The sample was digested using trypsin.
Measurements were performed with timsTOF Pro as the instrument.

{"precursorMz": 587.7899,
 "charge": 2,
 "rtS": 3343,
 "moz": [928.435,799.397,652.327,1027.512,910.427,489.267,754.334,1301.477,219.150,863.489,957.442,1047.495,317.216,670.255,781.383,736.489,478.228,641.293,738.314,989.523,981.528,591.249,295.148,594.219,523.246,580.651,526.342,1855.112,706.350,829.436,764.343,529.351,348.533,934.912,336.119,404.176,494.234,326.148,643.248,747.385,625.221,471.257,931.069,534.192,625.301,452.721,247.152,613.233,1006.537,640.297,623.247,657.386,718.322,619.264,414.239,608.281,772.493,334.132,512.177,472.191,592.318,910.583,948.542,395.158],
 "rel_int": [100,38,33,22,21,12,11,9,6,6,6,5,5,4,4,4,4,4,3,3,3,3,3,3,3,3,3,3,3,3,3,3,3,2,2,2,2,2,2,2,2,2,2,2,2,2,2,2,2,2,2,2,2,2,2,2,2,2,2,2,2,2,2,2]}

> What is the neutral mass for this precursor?
The calculation (m/z − 1.00728) × 2 returns 1173.565 Da.

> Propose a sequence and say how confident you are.
FVEFYGDGLK
Confidence: 0.99

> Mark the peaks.
928.435	y8
799.397	y7
652.327	y6
1027.512	y9
910.427	y8-H2O
489.267	y5
219.150	a2
317.216	y3
781.383	y7-H2O
523.246	b4
336.119	internal YGD
471.257	y5-H2O
414.239	y4-H2O

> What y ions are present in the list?
y3, y5, y6, y7, y8 and y9.

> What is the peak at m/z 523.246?
The ion b4 accounts for m/z 523.246: the first 4 residues (FVEF), charge 1+.

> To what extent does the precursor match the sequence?
Computed m/z 587.7926, giving -4.6 ppm error.